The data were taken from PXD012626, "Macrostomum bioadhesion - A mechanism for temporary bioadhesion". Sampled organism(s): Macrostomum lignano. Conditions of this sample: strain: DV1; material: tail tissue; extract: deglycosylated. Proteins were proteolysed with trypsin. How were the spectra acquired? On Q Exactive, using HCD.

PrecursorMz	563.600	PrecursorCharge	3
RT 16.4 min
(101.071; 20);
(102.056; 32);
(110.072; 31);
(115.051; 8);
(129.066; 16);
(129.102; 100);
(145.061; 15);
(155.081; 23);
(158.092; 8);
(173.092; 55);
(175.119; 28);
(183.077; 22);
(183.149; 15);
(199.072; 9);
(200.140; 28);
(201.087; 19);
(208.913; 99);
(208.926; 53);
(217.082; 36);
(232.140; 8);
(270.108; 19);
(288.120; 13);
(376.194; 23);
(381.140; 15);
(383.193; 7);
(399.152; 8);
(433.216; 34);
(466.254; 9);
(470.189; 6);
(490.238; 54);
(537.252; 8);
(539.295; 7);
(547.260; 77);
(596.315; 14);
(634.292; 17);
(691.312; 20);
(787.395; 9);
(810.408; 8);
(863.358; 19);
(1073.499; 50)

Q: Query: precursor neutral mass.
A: 1687.778 Da, from (m/z − 1.00728) × 3.

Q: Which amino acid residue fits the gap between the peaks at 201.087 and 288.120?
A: Between the peaks lies a gap of 87.033, matching serine (S), for which the residue mass is 87.032.

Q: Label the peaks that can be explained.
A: 175.119 (y1), 232.140 (y2), 376.194 (y4), 433.216 (y5), 490.238 (y6), 547.260 (y7), 634.292 (y8), 691.312 (y9), 863.358 (y11), 1073.499 (y13), 537.252 (y13++), 201.087 (b2), 288.120 (b3), 158.092 (y1-NH3), 183.077 (b2-H2O), 270.108 (b3-H2O), 399.152 (b4-H2O), 470.189 (b5-H2O), 102.056 (a1), 173.092 (a2), 115.051 (internal-GG), 145.061 (internal-GS), 199.072 (internal-SE-H2O), 200.140 (internal-AK), 217.082 (internal-SE), 383.193 (internal-PIGD)

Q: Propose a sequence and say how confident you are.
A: EASEAKPIGDGSGGGGSGR (99%)